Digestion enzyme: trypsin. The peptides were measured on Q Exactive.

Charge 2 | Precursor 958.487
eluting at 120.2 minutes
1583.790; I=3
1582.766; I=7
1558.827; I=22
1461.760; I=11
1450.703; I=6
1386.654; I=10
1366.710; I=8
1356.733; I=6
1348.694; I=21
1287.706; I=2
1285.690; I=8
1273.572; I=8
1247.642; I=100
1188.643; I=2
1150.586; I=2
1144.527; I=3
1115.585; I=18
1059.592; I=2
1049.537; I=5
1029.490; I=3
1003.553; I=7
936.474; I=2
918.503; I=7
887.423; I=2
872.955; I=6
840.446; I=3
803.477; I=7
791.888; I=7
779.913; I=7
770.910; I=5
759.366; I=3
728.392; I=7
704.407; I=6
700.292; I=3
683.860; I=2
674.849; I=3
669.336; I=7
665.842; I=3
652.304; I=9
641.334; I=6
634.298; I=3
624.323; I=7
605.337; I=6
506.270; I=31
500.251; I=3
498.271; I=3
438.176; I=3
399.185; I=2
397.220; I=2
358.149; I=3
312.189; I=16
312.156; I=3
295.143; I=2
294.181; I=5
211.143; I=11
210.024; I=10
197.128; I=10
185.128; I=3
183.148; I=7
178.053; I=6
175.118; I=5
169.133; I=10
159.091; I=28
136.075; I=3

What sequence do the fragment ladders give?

The precursor has m/z 958.487 and charge 2+, which gives a neutral mass of 1914.959 Da.

y ladder as read from the C-terminus, with water plus a proton (19.018) as the base:
y1 175.118: +156.100 = R
y? 506.270: +331.152 = a gap (residues unknown)
y? 605.337: +99.067 = V
y? 704.407: +99.070 = V
y? 803.477: +99.070 = V
y? 918.503: +115.026 = D
y? 1049.537: +131.034 = M
y? 1150.586: +101.049 = T
y? 1247.642: +97.056 = P
y? 1348.694: +101.052 = T
y? 1461.760: +113.066 = L/I
y? 1558.827: +97.067 = P
Between the last y ion and the whole peptide (MH+): 357.14 = a gap (residues unknown)

For the b series, read from the N-terminus and start from a proton (1.007):
b? 358.149: +357.142 = a gap (residues unknown)
b? 669.336: +311.187 = a gap (residues unknown)

Sequence with mass gaps: [357.142 Da]PLTPTMDVVV[331.152 Da]R. Each L may be isoleucine.

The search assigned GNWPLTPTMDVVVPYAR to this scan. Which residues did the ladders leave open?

357.142: GNW, 357.144 by calculation
331.152: PYA, 331.153 by calculation
Whole peptide: calculated 1914.966 Da, measured 1914.959.

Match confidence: 0.99
Peak identities:
Imm-Y 136.075
Imm-W 159.091
int VP-CO 169.133
y_1 175.118
int PL-CO 183.148
int VP 197.128
int PL 211.143
int PLT-H2O 294.181
int PLT 312.189
b_3 358.149
int WPL 397.220
b_4-NH3 438.176
int WPLT 498.271
y_4 506.270
y_5 605.337
y_11++ 624.323
a_6 641.334
b_6-NH3 652.304
y_12-H2O++ 665.842
b_6 669.336
y_12++ 674.849
y_6 704.407
y_14-H2O++ 770.910
y_14++ 779.913
y_7 803.477
y_15++ 872.955
y_8 918.503
y_9 1049.537
y_10 1150.586
y_11 1247.642
y_12 1348.694
y_13 1461.760
y_14 1558.827
Apparently also in the isolation window: YGIPVIEDAAQSFGASYK, charge 2, m/z 958.48; its peaks: y_7 759.366, y_8 887.423, y_10 1029.490, y_11 1144.527, y_12 1273.572, y_13 1386.654, y_15 1582.766